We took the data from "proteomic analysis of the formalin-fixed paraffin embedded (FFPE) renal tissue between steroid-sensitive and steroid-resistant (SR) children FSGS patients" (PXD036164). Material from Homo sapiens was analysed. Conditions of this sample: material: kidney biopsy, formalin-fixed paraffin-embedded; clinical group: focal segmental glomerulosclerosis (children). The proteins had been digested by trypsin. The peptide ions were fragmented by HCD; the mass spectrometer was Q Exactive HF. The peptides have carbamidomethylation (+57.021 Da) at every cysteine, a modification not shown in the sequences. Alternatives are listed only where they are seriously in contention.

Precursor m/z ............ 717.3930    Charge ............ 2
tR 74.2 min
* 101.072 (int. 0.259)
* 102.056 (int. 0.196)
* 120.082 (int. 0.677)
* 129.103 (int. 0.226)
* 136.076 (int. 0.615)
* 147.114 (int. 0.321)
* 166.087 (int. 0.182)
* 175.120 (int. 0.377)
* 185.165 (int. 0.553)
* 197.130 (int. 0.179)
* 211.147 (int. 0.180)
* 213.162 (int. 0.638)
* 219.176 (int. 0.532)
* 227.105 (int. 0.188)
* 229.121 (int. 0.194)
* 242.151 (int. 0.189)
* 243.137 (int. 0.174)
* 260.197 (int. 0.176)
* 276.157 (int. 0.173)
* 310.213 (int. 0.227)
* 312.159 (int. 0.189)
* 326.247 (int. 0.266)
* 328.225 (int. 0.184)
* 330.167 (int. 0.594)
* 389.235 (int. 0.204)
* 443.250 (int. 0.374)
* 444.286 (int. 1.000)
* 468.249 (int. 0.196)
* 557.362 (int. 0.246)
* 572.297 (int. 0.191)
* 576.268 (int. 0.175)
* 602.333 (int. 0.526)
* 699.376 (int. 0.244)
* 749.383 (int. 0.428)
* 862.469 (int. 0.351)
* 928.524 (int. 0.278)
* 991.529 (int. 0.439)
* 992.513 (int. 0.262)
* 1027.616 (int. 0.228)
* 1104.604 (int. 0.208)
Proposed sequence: ISELERM(ox)VAELK
Match confidence: firm
Not ruled out: none
Chemical formula: C61H108N16O21S
Cleavages seen: 6 of 11
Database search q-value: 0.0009
Protein match: Isoform 3 of Dystonin (DST, Q03001-3)
Protein's organism: Homo sapiens
Observed mass: 1432.771 Da
Residues the ladder does not order: I1-E3, R6-A9
Marked peaks: 102.056 immonium E | 129.103 y1-H2O | 147.114 y1 | 260.197 y2 | 312.159 b3-H2O | 330.167 b3 | 389.235 y3 | 443.250 b4 | 572.297 b5 | 862.469 y7 | 991.529 y8 | 1104.604 y9